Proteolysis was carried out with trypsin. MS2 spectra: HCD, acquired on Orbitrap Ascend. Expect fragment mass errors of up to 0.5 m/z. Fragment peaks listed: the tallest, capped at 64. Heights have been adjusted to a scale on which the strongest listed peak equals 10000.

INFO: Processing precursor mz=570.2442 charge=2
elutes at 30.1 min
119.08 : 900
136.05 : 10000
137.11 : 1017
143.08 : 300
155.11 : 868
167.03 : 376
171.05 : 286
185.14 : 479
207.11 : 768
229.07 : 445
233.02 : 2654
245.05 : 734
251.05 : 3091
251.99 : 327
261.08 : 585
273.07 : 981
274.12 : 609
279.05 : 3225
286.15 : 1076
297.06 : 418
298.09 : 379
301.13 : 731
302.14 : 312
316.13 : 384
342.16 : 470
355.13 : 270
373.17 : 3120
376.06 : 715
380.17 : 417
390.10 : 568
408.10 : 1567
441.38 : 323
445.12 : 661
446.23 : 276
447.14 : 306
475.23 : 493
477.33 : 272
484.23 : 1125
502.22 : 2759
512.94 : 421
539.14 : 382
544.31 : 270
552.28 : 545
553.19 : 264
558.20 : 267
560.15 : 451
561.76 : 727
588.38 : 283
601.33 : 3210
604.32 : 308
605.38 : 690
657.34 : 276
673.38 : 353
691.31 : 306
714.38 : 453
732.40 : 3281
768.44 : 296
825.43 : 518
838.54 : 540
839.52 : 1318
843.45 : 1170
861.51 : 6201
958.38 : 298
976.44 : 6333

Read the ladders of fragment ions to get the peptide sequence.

Converting the precursor at m/z 570.2442 (2+) to neutral mass gives 1138.474 Da.

y series, reading in from the C-terminus, initial value water plus a proton (19.018):
y 155.11: +136.09 = a gap that this step does not resolve
y 286.15: +131.04 = M
y 373.17: +87.02 = S
y 502.22: +129.05 = E
y 601.33: +99.11 = V
y 732.40: +131.07 = M
y 861.51: +129.11 = E
y 976.44: +114.93 = D
Remainder from the last y ion to MH+: 163.04 = Y

b series, N-terminal residue first, counted from a proton (1.007):
b2 279.05: +278.04 = a gap that may be D + Y, or F + M, or M + M(+15.99) (this step gives no order)
b3 408.10: +129.05 = E
b4 539.14: +131.04 = M

What the steps support is YDEMVESM<136.09>; they leave the rest open.

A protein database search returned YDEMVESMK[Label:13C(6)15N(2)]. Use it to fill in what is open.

Gap 136.09 -> K[Label:13C(6)15N(2)] (136.109)
Calculated mass 1138.477 Da; observed 1138.474 Da.

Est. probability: 99%
What each peak is: 155.11: y1 | 251.05: a2 | 261.08: b2-18 | 279.05: b2 | 286.15: y2 | 301.13: y5(2+) | 355.13: y3-18 | 373.17: y3 | 380.17: a3 | 390.10: b3-18 | 408.10: b3 | 484.23: y4-18 | 502.22: y4 | 539.14: b4 | 601.33: y5 | 714.38: y6-18 | 732.40: y6 | 843.45: y7-18 | 861.51: y7 | 958.38: y8-18 | 976.44: y8